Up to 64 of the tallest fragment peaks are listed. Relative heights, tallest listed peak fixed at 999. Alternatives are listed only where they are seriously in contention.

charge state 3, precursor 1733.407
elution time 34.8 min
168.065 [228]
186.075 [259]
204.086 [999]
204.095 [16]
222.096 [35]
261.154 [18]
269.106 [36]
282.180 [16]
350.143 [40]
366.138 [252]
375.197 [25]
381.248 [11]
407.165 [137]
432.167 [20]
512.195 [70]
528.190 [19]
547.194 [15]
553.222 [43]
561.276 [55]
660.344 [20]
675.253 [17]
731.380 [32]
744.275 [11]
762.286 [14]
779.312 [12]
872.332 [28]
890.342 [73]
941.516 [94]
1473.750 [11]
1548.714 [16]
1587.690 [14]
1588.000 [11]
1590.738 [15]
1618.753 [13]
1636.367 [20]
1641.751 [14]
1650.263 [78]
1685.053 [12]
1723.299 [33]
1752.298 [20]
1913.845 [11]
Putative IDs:
1) MHYDQSQPPYYNVTAM(ox)NVPIAVWNGGK carrying about 2102 Da of N-glycan of unsettled composition	probable
Explained peaks: 261.154 (y3+), 375.197 (y4+), 561.276 (y5+), 660.344 (y6+), 731.380 (y7+), 941.516 (y9+), 1473.750 (y14+), 269.106 (b2+), 432.167 (b3+), 547.194 (b4+), 675.253 (b5+), 762.286 (b6+), 890.342 (b7+), 744.275 (b6-H2O+), 872.332 (b7-H2O+), 168.065 (HexNAc-2H2O oxonium), 186.075 (HexNAc-H2O oxonium), 204.086 (HexNAc oxonium), 366.138 (HexHexNAc oxonium), 512.195 (HexHexNAcFuc oxonium), 528.190 (Hex2HexNAc oxonium), 1548.714 (Y0++), 1650.263 (Y1++), 1913.845 (Y4++), 282.180 (PIA internal), 381.248 (VPIA internal)

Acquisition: Protein cleavage by trypsin. Fragmentation was carried out by HCD.